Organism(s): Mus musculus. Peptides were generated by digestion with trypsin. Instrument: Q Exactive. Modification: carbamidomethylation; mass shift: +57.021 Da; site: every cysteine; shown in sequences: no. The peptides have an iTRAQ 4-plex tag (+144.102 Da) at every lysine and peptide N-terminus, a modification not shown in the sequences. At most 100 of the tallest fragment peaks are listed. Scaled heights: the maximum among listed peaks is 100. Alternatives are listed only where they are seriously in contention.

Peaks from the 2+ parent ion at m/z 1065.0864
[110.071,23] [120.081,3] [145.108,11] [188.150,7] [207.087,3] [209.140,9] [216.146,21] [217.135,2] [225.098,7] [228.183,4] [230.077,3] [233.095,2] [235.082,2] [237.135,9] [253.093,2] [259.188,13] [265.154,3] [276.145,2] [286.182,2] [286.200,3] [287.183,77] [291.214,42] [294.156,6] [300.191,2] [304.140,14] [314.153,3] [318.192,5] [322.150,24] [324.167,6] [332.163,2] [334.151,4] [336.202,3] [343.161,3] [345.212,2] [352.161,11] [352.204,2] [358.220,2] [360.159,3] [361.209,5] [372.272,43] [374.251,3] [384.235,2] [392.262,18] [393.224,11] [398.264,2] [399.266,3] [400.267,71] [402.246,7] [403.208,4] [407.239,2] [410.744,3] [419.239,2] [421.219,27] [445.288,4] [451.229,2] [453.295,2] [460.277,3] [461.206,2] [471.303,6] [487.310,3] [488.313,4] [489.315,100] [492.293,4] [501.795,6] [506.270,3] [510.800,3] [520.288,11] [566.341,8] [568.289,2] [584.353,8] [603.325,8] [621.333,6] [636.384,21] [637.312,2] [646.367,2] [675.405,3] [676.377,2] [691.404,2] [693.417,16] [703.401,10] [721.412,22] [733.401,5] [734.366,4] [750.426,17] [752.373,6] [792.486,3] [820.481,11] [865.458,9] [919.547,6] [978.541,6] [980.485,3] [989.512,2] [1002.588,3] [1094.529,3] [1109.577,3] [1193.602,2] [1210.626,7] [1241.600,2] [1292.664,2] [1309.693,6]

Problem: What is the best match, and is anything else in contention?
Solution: AALPSHVVTMLDNFPTK, confident

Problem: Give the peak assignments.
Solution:
489.32,y3
287.18,b2
400.27,b3
372.27,a3
291.21,y1
421.22,int. PSHV
322.15,int. PSH
110.07,immonium H
721.41,b6
216.15,b1
636.38,y4
392.26,y2
750.43,y5
693.42,a6
304.14,int. PSH-18
259.19,a2
520.29,int. PSHVV
145.11,cleaved tag
820.48,b7
703.40,b6-18
865.46,y6
237.14,int. HV
209.14,int. HV-28
584.35,b5
566.34,b5-18
225.10,int. SH
188.15,a1
1210.63,y9
501.80,b9-18^2+
621.33,int. PSHVVT
471.30,y3-18
978.54,y7
919.55,b8
324.17,int. SHV
1309.69,y10
733.40,y5-17
374.25,y2-18
343.16,int. LDN
792.49,a7
1002.59,b9-18
336.20,int. HVV
120.08,immonium F
1109.58,y8
207.09,int. SH-18
510.80,b9^2+
314.15,int. VTM-18
460.28,b8^2+
230.08,int. DN
360.16,int. MLD
300.19,int. VVT
233.10,int. TM
1193.60,y9-17
332.16,int. VTM
461.21,int. TMLD
1292.66,y10-17

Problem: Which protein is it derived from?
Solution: Citrate synthase (Csl, Q80X68), residues 145 to 161.

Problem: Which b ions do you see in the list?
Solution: b1, b2, b3, b5, b6, b7, b8 and b9.